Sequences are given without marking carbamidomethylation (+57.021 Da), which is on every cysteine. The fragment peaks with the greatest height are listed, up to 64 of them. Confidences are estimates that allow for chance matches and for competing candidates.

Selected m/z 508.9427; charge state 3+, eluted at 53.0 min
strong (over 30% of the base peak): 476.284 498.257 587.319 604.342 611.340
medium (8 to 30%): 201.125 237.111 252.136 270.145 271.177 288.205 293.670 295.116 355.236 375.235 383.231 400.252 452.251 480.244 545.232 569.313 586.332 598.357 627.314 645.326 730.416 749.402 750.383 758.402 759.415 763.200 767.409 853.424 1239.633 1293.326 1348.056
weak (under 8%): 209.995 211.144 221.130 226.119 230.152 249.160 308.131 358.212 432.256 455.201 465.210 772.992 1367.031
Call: IPTALDFYQTSLR, probability 0.98
PTMs: none | Elemental formula: C70H109N17O21 | Precursor mass error: +5.2 ppm | Intensity explained: 71% | Source protein: Arylphorin (LOC113516268, Q24995) | Protein's organism: Galleria mellonella | Residues the ladder does not order: I1-P2, T3-A4, L5-D6, L12-R13
Ions assigned: 201.125 int(SL), 211.144 b2, 252.136 int(PTA-H2O), 270.145 int(PTA), 271.177 y2-NH3, 288.205 y2, 293.670 y5-H2O++, 355.236 a4, 358.212 y3-NH3, 375.235 y3, 383.231 b4, 476.284 y4, 498.257 int(PTALD), 586.332 y5-H2O, 587.319 y5-NH3, 604.342 y5, 611.340 b6, 645.326 int(PTALDF), 730.416 a7, 749.402 y6-H2O, 750.383 y6-NH3, 758.402 b7, 767.409 y6

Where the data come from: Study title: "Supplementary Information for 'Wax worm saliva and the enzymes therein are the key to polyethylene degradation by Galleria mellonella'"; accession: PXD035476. Sample from Galleria mellonella. Sample conditions: material: saliva; time: larva; medium: beeswax. Digested with trypsin. Acquired on Q Exactive HF.